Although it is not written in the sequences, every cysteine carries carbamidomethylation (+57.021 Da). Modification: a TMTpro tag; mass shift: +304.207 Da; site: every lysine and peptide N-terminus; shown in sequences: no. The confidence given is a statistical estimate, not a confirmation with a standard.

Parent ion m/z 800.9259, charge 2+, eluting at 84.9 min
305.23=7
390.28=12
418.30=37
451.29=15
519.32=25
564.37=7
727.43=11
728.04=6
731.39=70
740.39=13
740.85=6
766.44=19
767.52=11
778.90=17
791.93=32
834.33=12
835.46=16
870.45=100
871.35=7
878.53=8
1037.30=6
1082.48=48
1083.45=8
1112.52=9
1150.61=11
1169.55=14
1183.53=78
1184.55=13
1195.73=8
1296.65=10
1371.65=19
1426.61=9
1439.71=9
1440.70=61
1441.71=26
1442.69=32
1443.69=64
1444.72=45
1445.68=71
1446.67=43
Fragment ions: 870.45 y7, 1082.48 y9 +PD, 1183.53 y10 +T, 418.30 b1 +I, 519.32 b2 +T, 731.39 b4 +PD, 878.53 b5 +F, 1112.52 b7 +YA, 1169.55 b8 +G, 1426.61 b10 +WA, 390.28 a1, 791.93 prec-H2O^2, 871.35 y7 isotope, 1083.45 y9 isotope, 1184.55 y10 isotope
Top hit: ITPDFYAGWAR (0.99)
Theoretical neutral mass: 1599.8370 Da | Explained intensity: 46% | Bond coverage: 7 of 10 | Organism: Streptomyces formicae | Measured neutral mass: 1599.837 Da | Cleavage: one end was not made by the enzyme | Residues the ladder does not order: P3-D4, Y6-A7, W9-A10

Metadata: The sample comes from Streptomyces formicae. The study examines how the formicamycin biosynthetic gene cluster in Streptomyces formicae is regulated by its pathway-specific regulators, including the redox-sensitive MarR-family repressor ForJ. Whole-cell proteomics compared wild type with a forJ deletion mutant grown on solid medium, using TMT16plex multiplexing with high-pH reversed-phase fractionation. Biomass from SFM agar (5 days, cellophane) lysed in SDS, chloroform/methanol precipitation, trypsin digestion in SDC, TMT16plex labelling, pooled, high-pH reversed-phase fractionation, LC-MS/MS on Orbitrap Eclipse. The sample: material: whole-cell biomass; medium: SFM agar; time: 5 days growth. Enzyme used for proteolysis: trypsin. The fragmentation method was CID, and the measurements were made on Orbitrap Eclipse. Fragment tolerance: 0.5 m/z.